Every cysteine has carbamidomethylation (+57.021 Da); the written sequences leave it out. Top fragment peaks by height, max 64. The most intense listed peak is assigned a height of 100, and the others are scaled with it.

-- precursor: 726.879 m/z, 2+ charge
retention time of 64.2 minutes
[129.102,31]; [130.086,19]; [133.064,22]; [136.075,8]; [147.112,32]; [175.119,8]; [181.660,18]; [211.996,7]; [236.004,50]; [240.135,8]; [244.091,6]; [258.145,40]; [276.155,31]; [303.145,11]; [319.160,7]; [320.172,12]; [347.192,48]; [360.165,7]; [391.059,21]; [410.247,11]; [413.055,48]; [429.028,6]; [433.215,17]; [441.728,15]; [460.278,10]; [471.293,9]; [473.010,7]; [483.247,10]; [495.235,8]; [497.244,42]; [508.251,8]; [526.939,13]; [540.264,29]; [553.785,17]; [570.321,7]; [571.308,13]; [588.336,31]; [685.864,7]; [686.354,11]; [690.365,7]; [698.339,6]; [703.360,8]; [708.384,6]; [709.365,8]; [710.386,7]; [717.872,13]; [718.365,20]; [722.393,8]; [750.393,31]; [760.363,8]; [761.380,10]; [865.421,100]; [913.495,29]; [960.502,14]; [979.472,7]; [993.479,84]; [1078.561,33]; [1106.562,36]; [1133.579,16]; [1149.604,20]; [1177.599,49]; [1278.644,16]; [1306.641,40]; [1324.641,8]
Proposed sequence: YRGYPIDQLAEK
Probability correct: 99%
Share of listed intensity explained: 71%; Backbone bonds with an ion: 8 of 11; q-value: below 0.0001; Protein: Citrate synthase 1 (gltA2, P9WPD5)
Fragment matches:
- y1, 147.112
- y2, 276.155
- y3, 347.192
- y4, 460.278
- y5, 588.336
- y6, 703.360
- y8, 913.495
- y10, 1133.579
- b2, 320.172
- b4, 540.264
- b6, 750.393
- b7, 865.421
- b7++, 433.215
- b8, 993.479
- b8++, 497.244
- b9, 1106.562
- b9++, 553.785
- b10, 1177.599
- b11, 1306.641
- y1-H2O, 129.102
- y1-NH3, 130.086
- y2-H2O, 258.145
- y5-H2O, 570.321
- y5-NH3, 571.308
- b2-NH3, 303.145
- b3-NH3, 360.165
- a6, 722.393
- a9, 1078.561
- a10, 1149.604
- a11, 1278.644
- p-H2O++, 717.872
- p-NH3++, 718.365
- internal DQ, 244.091
- immonium Y, 136.075

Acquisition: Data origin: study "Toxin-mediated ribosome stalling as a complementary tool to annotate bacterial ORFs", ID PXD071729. The biological material was derived from Mycobacterium tuberculosis H37Rv. The sample was digested using trypsin. The instrument used was Orbitrap Eclipse.